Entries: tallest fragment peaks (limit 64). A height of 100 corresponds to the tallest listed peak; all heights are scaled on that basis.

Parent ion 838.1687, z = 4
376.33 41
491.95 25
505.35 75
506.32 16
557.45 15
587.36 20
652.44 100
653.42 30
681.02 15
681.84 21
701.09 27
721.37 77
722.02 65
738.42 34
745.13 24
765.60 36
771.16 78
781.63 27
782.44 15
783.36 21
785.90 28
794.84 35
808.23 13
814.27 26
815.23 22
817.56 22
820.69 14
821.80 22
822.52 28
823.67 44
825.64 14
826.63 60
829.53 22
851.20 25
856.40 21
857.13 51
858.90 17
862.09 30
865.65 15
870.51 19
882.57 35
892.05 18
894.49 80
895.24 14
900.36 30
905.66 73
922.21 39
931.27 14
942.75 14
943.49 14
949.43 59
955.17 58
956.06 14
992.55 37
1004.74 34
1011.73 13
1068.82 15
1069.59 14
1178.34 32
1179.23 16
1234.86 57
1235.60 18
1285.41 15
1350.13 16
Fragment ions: 376.33 -> y1 +K[+229.1629], 505.35 -> y2 +E, 652.44 -> y3 +F, 781.63 -> y4 +E, 882.57 -> y5 +T, 681.02 -> y9(2+), 745.13 -> y10(2+) +Q, 826.63 -> y11(2+) +Y, 862.09 -> y12(2+) +A, 905.66 -> y13(2+) +S, 955.17 -> y14(2+) +V, 1011.73 -> y15(2+) +L, 1068.82 -> y16(2+) +N, 771.16 -> b12(2+), 1178.34 -> b19(2+), 1234.86 -> b20(2+) +I, 1285.41 -> b21(2+) +T, 1350.13 -> b22(2+) +E, 506.32 -> y2 iso1, 653.42 -> y3 iso1, 782.44 -> y4 iso1
Best match: [+229.1629]-NDPEILAMTNLVSAYQNNDITEFEK[+229.1629] plus a sodium ion in place of a proton (+21.982 Da), site not determined
Confidence: fairly confident
Protein: COP9 signalosome complex subunit 2 (COPS2, P61201)
Observed mass: 3348.646 Da

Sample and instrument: The biological material was derived from Homo sapiens. Digestion was done with trypsin. Measured on Orbitrap Fusion Lumos (CID). Expect fragment mass errors of up to 0.5 m/z.